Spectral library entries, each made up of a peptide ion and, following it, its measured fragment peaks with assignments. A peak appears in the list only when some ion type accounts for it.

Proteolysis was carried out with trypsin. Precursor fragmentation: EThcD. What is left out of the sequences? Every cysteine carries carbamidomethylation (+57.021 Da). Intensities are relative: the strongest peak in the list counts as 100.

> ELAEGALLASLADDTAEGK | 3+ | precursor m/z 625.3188
188.12 6 z2+
204.13 28 y2+
260.16 12 c2+
331.20 16 c3+
333.18 17 y3+
388.19 28 z4+
404.21 13 y4+
425.20 7 b4-H2O+
460.24 10 c4+
489.24 29 z5+
503.74 13 y10++
505.26 10 y5+
517.26 16 c5+
539.26 6 y11++
539.76 6 y11++ isotope
588.30 22 c6+
604.27 9 z6+
619.31 67 p-H2O+++
619.65 100 p-H2O+++ isotope
620.29 10 y6+
716.37 7 y15++
719.30 8 z7+
735.31 73 y7+
780.89 8 y16++
797.44 7 b8+
806.35 98 y8+
814.47 11 c8+
864.94 8 z18++
868.47 20 b9+
885.50 14 c9+
903.42 11 z9+
955.51 10 b10+
972.53 15 c10+
990.45 16 z10+
1006.47 36 y10+
1156.65 15 c12+
1174.57 7 z12+
1271.68 17 c13+
1287.65 23 z13+
1358.69 16 z14+
1374.70 6 y14+
1386.71 63 c14+
1415.71 15 z15+
1431.73 17 y15+
1487.75 60 c15+
1544.75 22 z16+
1558.79 12 c16+
1615.78 9 z17+
1687.83 11 c17+
1729.87 11 z18+H+
1744.85 39 c18+
Assignment confidence: 0.99

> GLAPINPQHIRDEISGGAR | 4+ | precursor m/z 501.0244
171.11 20 b2+
175.12 7 y1+
229.13 8 y2-NH3+
242.15 30 b3+
440.74 25 y16++++
440.99 18 y16++++ isotope
458.49 24 y17++++
458.75 32 y17++++ isotope
469.31 7 c5+
472.74 6 z9++
537.29 10 y10++
587.31 100 y16+++
597.81 11 z11++
605.65 7 z17+++
605.82 10 y11++
607.86 58 c11++
610.99 80 y17+++
643.34 13 z18+++
673.34 38 z7+
767.39 26 z14++
786.43 7 c14++
786.94 10 c14++ isotope
788.37 35 z8+
808.47 7 c8+
829.95 11 c15++
858.46 7 c16++
858.96 11 c16++ isotope
886.97 9 c17++
907.97 12 z17++
908.47 16 z17++ isotope
922.49 39 c18++
1058.61 10 c10+
Assignment confidence: 0.90

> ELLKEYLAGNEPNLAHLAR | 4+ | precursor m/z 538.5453
215.14 100 a2+
438.25 5 z8++
445.25 5 b7++
446.26 7 y8++
501.34 11 c4+
534.04 27 p-H2O++++
534.29 43 p-NH3++++
587.80 6 y11-NH3++
596.31 18 y11++
623.82 6 z12++
630.38 8 c5+
631.83 15 y12++
680.37 10 z13++
688.37 4 y13++
744.89 8 c13++
745.39 8 c13++ isotope
761.90 7 z14++
762.40 10 z14++ isotope
793.44 12 c6+
826.42 15 z15++
826.92 20 z15++ isotope
905.48 5 c16++
946.50 4 y17-NH3++
997.54 11 c18++
1034.59 4 c9+
1148.63 7 c10+
1173.61 12 y11-H2O+
1174.60 18 y11-NH3+
Assignment confidence: 0.99